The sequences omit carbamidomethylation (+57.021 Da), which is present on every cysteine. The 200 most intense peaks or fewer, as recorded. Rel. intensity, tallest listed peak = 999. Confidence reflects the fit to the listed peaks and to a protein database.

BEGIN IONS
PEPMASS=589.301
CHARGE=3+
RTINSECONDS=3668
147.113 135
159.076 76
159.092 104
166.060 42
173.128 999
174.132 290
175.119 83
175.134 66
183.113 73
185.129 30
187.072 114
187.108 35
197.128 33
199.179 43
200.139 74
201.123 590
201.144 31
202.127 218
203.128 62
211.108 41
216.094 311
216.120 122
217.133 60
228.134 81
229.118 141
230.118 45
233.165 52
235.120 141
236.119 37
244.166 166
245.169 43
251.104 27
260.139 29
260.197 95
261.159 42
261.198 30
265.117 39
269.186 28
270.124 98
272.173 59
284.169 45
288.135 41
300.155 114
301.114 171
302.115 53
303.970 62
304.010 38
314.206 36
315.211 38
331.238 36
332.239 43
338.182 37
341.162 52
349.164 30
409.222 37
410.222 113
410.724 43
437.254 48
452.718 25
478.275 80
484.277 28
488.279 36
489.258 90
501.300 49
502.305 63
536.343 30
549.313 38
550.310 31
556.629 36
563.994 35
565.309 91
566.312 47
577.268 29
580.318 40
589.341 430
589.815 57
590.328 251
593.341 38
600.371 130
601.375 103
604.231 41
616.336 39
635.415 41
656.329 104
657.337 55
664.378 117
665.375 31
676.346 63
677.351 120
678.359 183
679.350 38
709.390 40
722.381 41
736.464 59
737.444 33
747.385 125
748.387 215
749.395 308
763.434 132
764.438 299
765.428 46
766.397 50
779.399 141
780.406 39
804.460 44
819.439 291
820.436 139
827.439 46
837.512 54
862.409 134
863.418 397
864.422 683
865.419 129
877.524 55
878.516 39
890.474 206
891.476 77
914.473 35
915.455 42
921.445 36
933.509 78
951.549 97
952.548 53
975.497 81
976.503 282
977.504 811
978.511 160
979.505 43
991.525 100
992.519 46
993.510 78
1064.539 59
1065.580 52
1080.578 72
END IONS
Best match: HLNLAESSSYVQVYR (90%)
PTMs: none
Formula: C78H120N22O25
Theoretical neutral mass: 1764.8795 Da
Intensity explained: 7%
Bond coverage: 10 of 14
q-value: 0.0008
Protein match: Protein kinase C and casein kinase substrate in neurons protein 1 (PACSIN1, A7MBI0)
Position in protein: 255-269
Protein's organism: Bos taurus
Fragment annotation: b6 at 678.36; b7-H2O at 747.39; y5 at 664.38; y4 at 565.31; y1 at 175.12; b4 at 478.28; y3 at 437.25; y4 13C at 566.31; y6 at 827.44; b5 at 549.31; y2 at 338.18; b9-H2O at 921.45; y7 at 914.47
Likely co-fragmented peptide: LNNTTVLYLK [z=2] - y1 at 147.11; b2 at 228.13; y2 at 260.20; y4 at 536.34; y5 at 635.42; y6 at 736.46; y7 at 837.51; y8 at 951.55

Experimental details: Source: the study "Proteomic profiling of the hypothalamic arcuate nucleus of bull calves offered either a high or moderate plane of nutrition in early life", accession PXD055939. Taxon: Bos taurus. Proteins were digested with trypsin. Instrument: Q Exactive HF, HCD.